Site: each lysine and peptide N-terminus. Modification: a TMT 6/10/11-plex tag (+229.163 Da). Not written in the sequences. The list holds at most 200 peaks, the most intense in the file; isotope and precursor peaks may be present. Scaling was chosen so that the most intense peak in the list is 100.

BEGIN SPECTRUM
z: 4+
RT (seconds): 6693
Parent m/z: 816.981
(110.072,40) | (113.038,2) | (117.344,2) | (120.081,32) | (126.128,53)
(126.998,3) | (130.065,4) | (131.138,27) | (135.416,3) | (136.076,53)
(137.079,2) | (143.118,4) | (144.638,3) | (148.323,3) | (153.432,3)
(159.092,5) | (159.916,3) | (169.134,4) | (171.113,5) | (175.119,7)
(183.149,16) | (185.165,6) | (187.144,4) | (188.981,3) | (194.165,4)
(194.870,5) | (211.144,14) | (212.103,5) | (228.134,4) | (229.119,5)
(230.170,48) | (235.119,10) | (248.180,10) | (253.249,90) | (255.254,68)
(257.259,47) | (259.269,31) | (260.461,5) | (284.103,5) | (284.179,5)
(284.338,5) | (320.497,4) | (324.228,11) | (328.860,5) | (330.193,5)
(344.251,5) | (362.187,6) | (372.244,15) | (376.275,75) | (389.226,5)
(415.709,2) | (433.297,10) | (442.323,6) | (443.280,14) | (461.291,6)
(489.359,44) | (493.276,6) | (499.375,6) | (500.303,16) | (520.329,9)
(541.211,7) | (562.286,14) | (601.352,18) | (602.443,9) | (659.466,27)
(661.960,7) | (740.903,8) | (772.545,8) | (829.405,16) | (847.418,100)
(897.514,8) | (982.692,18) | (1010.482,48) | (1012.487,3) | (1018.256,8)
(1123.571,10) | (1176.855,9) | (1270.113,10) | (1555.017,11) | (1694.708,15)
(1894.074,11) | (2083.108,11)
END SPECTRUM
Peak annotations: y1 at 376.275, y2 at 489.359, y3 at 602.443, y4 at 659.466, y5 at 772.545, y7 at 982.692, b2 at 372.244, b3 at 443.280, b4 at 500.303, b5 at 601.352, b7 at 847.418, b8 at 1010.482, b9 at 1123.571, b7-H2O at 829.405, a2 at 344.251, AV-CO internal at 143.118, AV internal at 171.113, PL-CO internal at 183.149, PL internal at 211.144, ID internal at 229.119, HP internal at 235.119, PLL internal at 324.228, HPLL internal at 461.291, imm H at 110.072, imm Y at 136.076, whole tag at 230.170, tag reporter at 126.128, tag reporter at 131.138, imm Y iso1 at 137.079
Top candidate: AAAGTMDYIIDTISAVHPLLPLLGLLK, 99%
Elemental formula: C146[13C]8H256N32[15N]2O40S
Calculated monoisotopic mass: 3263.8973 Da
Bond coverage: 13 of 26
From protein: Cinnamoyl-Coa reductase (KIW84_071326, A0A9D4VK91)
Residues: 242-268
Species: Pisum sativum

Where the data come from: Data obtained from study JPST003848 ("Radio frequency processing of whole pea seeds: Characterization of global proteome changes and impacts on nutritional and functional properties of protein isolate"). The specimen is from Lathyrus oleraceus subsp. oleraceus. Experimental condition: material: seed protein isolate. Digestion: trypsin. Mass spectrometer: Q Exactive.